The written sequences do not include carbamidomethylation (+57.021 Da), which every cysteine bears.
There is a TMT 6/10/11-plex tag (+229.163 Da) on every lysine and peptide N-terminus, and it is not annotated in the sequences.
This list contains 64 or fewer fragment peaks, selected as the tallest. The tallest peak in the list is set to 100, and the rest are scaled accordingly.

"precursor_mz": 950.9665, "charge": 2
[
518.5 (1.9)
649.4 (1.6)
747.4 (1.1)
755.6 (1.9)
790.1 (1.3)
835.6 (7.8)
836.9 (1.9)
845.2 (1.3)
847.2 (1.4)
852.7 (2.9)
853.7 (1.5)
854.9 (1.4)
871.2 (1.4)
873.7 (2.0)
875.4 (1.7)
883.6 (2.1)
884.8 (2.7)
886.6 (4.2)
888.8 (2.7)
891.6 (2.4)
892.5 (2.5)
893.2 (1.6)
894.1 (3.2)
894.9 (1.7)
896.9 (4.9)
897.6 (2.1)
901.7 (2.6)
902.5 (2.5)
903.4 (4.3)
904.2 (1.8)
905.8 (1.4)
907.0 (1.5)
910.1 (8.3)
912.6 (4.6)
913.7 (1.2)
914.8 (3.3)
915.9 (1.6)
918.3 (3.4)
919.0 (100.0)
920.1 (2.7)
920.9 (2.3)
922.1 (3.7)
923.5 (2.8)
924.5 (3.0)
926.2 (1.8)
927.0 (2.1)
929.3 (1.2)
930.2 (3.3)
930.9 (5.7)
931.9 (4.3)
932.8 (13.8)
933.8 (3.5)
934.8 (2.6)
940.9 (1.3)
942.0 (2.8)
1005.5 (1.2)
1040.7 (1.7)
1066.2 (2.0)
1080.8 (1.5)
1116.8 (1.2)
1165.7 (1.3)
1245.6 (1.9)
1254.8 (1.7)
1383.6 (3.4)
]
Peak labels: 924.5: b8, 942.0: parent-H2O^2+, 1383.6: b13
Proposed peptide: GASFGSTSVSGSEPVM[+15.9949]R
How sure: good, 90%
Runners-up: -
Monoisotopic mass: 1899.9199 Da; Error: -0.8 ppm; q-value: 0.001; From protein: Stonin-2 (STON2, Q8WXE9)

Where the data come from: The biological source of the sample is Homo sapiens. Sample details: fraction: 17. Protease: trypsin. Peptides were fragmented with CID and the spectra were recorded on Orbitrap Fusion Lumos. The fragment scans are low resolution (about ±0.5 m/z).